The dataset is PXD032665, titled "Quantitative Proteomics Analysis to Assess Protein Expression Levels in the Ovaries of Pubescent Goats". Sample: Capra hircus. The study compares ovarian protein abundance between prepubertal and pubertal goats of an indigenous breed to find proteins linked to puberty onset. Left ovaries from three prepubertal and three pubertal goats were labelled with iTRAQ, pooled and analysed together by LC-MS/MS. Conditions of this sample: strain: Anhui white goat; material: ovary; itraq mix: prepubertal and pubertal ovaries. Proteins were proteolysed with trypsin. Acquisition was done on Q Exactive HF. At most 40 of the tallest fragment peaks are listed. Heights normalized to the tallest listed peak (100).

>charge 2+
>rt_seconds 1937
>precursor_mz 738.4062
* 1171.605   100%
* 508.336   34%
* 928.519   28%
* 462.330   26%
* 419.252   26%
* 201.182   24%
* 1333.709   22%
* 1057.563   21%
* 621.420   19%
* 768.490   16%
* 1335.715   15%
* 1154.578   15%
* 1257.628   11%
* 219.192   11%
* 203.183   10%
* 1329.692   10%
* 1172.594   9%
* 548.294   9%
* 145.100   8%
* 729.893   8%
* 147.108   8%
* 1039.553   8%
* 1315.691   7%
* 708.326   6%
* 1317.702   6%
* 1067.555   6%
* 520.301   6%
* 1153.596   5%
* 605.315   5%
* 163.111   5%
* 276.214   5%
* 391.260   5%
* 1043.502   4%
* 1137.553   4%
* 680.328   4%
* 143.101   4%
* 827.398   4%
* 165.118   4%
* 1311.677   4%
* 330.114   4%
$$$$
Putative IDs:
  (itraq8)-NFC(pam)DLGK(itraq8) (confidence 0.30)
Measured neutral mass: 1474.798 Da
Assigned peaks: a1 391.260 | b1 419.252 | y2 508.336 | y3 621.420 | parent-NH3^2 729.893 | y6-H2O 1039.553 | y6 1057.563